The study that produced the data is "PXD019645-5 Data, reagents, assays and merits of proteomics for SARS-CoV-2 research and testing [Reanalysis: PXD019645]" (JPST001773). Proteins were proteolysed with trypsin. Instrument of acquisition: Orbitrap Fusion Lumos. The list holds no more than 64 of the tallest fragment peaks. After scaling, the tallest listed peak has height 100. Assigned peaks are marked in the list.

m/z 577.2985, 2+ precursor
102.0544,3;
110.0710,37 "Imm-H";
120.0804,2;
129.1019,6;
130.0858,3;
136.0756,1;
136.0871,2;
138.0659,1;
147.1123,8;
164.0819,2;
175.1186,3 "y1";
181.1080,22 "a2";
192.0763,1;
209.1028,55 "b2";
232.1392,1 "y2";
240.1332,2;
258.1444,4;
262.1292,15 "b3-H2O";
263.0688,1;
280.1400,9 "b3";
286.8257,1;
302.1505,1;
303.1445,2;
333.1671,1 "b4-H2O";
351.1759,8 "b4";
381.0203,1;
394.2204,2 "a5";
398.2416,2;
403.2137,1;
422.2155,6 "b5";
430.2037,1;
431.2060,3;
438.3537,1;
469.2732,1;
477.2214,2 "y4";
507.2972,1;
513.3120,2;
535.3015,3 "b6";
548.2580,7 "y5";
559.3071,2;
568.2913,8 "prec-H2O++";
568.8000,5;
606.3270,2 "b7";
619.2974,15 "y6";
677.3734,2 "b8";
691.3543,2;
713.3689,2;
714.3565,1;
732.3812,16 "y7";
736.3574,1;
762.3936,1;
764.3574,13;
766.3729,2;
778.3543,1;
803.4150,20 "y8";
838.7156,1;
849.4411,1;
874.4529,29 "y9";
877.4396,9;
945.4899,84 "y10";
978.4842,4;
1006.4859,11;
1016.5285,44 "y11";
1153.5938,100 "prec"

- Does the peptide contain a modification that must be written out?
  No, there is none to report.

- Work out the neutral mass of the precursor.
  1152.582 Da, the result of (m/z minus 1.00728) times 2.

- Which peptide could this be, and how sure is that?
  HAAAALAAMNGR, almost certain, 99%

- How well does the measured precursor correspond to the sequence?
  The m/z should be 577.2984 in theory, so the error is +0.2 ppm.

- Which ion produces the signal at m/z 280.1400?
  The identity of the m/z 280.1400 peak is b3: the first 3 residues (HAA), charge 1+.

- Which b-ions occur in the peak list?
  b2, b3, b4, b5, b6, b7 and b8.